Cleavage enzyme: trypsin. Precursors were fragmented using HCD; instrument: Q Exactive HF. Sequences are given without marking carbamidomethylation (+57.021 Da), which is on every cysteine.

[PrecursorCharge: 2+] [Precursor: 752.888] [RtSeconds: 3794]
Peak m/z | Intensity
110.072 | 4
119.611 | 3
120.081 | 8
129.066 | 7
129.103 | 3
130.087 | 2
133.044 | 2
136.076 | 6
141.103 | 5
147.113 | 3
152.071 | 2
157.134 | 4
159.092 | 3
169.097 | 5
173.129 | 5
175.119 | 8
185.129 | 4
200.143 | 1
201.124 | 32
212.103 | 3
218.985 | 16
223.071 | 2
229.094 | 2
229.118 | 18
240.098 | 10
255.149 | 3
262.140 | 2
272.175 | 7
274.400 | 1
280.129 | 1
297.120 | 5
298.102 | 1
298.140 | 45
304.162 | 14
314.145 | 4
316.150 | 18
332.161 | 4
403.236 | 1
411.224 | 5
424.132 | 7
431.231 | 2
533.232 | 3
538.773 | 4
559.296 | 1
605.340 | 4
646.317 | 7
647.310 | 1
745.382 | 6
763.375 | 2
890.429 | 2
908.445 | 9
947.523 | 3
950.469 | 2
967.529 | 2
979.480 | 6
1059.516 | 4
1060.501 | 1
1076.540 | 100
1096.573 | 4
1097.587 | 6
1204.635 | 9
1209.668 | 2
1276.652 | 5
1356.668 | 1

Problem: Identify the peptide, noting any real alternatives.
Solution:
#1 DISIPAYVLNDER	firm

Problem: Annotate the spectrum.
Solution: y(9) (1076.540), b(3)-18 (298.140), a(2) (201.124), b(3) (316.150), b(2) (229.118), y(2) (304.162), y(7) (908.445), y(1) (175.119), y(5) (646.317), y(6) (745.382), y(8) (979.480), immonium Y (136.076), y(11) (1276.652), int(PA) (169.097), b(4)-18 (411.224), int(PA-28) (141.103), y(9)^2+ (538.773), int(PAY) (332.161), y(9)-17 (1059.516), y(4) (533.232), int(PAYV) (431.231), y(7)-18 (890.429)

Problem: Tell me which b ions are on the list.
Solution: b2 and b3.

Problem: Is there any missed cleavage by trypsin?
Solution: Count: 0.

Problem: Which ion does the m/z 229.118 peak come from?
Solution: m/z 229.118 is labelled b(2), which refers to the first 2 residues (DI), charge 1+.